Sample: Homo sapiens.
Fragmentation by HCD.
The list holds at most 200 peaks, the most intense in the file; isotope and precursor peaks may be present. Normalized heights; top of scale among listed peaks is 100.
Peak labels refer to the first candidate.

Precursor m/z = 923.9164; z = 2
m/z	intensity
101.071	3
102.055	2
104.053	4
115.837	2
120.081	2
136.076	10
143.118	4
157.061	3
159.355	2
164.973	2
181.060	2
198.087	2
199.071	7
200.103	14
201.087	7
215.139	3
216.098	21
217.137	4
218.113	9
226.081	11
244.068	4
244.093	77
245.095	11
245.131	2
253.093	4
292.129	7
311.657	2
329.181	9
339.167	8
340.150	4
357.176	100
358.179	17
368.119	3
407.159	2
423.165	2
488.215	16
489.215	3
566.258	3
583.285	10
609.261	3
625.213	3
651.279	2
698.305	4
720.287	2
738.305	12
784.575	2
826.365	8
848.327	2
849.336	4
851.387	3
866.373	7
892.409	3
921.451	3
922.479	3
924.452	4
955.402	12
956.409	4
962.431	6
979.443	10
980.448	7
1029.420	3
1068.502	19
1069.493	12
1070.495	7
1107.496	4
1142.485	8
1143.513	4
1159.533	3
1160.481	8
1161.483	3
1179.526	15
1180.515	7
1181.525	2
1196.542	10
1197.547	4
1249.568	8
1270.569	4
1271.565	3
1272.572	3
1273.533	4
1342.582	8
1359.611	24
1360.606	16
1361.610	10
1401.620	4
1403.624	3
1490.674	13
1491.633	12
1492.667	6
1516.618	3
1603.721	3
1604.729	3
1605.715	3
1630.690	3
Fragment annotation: 357.176: b3, 244.093: b2, 1359.611: y11, 216.098: a2, 1068.502: y9, 358.179: b3 iso1, 1360.606: y11 iso1, 488.215: b4, 1179.526: y10-17, 200.103: y2-18, 1490.674: y12, 955.402: y8, 226.081: b2-18, 245.095: b2 iso1, 1196.542: y10, 1361.610: y11 iso2, 136.076: imm Y, 583.285: y5, 218.113: y2, 329.181: a3, 826.365: y7, 1342.582: y11-17, 339.167: b3-18, 292.129: int YQ, 201.087: y2-17, 956.409: y8 iso1, 698.305: y6, 104.053: imm M, 217.137: int LM-28, 1197.547: y10 iso1, 253.093: int DH, 340.150: b3-17, 1401.620: b11, 101.071: imm Q, 892.409: b7, 368.119: int DHD, 1604.729: y13 iso1, 1603.721: y13, 489.215: b4 iso1, 1516.618: b12, 566.258: y5-17, 651.279: b5, 423.165: int MYQ, 245.131: int LM, 102.055: imm E
Peptide: NELMYQLEQDHDLQA
Match confidence: high
Molecular formula: C78H119N21O29S; Calculated monoisotopic mass: 1845.8203 Da; Intensity explained: 71%; Bond coverage: 12 of 14; Organism: Homo sapiens; Precursor neutral mass: 1845.818 Da; Order taken from the database: N1-E2, Q14-A15